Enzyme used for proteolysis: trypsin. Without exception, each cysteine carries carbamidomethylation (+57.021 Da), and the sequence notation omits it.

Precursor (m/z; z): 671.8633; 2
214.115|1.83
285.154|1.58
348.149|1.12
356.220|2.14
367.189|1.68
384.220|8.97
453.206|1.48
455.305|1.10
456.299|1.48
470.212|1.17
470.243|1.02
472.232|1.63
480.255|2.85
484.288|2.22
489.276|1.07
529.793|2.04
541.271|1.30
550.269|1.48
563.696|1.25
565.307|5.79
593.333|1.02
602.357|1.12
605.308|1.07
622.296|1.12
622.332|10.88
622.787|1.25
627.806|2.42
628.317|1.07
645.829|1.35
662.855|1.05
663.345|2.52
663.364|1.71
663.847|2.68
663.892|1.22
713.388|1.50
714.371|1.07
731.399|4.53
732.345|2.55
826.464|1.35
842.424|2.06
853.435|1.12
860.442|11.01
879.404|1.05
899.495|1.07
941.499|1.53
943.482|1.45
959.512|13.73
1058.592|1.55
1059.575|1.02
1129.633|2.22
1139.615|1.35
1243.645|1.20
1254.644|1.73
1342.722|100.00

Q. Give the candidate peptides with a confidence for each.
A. VNAVVEELRGEK
Confidence: 0.99

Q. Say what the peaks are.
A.
mz,ion
489.276,y4
602.357,y5
731.399,y6
860.442,y7
959.512,y8
480.255,y8++
1058.592,y9
529.793,y9++
1129.633,y10
565.307,y10++
1243.645,y11
622.332,y11++
214.115,b2
285.154,b3
384.220,b4
713.388,y6-H2O
714.371,y6-NH3
842.424,y7-H2O
941.499,y8-H2O
367.189,b4-NH3
662.855,precursor-H2O++
663.364,precursor-NH3++
1342.722,precursor